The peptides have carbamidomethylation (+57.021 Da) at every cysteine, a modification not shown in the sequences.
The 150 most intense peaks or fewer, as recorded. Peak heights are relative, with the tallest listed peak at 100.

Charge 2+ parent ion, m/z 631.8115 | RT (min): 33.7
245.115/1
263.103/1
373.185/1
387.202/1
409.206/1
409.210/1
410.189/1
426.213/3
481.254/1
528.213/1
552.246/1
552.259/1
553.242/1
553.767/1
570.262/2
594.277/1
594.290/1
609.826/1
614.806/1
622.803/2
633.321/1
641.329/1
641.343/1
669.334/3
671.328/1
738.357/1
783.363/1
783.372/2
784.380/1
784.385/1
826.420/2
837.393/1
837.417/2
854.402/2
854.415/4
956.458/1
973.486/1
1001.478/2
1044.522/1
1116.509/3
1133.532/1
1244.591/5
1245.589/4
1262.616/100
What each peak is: y3 +FDK = 409.210 | y5 +NA = 594.290 | y8 +GSV = 837.417 | y11^2+ +GPN[Deamidated] = 553.767 | b4 = 426.213 | b6 +GS = 570.262 | b7 +V = 669.334 | b8 +N = 783.372 | b9 +A = 854.415 | b10 +F = 1001.478 | b11 +D = 1116.509 | y2-NH3 = 245.115 | b6-H2O = 552.259 | b6-NH3 = 553.242 | b9-NH3 = 837.393 | a7 = 641.343 | a9 = 826.420 | a10 = 973.486 | p-H2O^2+ = 622.803 | p = 1262.616 | b8 isotope = 784.380
Best candidate: RGPN[Deamidated]GSVNAFDK
Estimated probability: 95%
Elemental formula: C53H83N17O19
Calculated monoisotopic mass: 1261.6051 Da
Precursor mass error: +2.6 ppm
Explained intensity: 87%
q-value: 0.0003

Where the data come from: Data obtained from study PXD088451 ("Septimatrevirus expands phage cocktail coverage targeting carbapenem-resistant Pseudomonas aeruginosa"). Protease used: trypsin. Acquired on timsTOF HT.